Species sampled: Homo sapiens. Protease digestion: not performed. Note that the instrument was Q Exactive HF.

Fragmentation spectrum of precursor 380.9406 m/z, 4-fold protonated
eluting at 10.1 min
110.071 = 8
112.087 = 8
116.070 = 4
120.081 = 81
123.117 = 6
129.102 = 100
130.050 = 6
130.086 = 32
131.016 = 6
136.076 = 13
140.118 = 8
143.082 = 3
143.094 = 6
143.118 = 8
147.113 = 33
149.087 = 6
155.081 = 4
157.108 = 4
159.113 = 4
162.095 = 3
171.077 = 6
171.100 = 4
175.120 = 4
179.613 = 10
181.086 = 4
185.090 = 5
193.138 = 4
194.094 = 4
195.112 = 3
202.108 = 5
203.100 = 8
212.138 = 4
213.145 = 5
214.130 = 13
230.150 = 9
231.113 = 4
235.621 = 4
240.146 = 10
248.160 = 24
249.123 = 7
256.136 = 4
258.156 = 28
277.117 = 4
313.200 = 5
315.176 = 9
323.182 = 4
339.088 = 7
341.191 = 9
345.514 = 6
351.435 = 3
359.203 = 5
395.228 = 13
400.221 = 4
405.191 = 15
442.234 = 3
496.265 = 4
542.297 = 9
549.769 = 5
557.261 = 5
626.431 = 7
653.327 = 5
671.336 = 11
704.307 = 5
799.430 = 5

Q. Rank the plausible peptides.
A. RTM[+15.9949]ESTKEFFTK, probability 0.99

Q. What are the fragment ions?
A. 147.11 is y_1 | 248.16 is y_2 | 395.23 is y_3 | 542.30 is y_4 | 671.34 is y_5 | 799.43 is y_6 | 400.22 is y_6++ | 258.16 is b_2 | 405.19 is b_3 | 203.10 is b_3++ | 129.10 is y_1-H2O | 130.09 is y_1-NH3 | 230.15 is y_2-H2O | 116.07 is y_2-NH3++ | 653.33 is y_5-H2O | 442.23 is y_7-NH3++ | 549.77 is y_9-H2O++ | 240.15 is b_2-H2O | 341.19 is b_3-CH4SO | 194.09 is b_3-H2O++ | 704.31 is b_6-H2O | 231.11 is int(FT-H2O) | 249.12 is int(FT) | 277.12 is int(EF) | 112.09 is immonium R-NH3 | 120.08 is immonium F

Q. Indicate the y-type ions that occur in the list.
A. y1, y2, y3, y4, y5 and y6.

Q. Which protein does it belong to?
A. UDP-N-acetylhexosamine pyrophosphorylase (UAP1, Q16222), residues 169 to 180.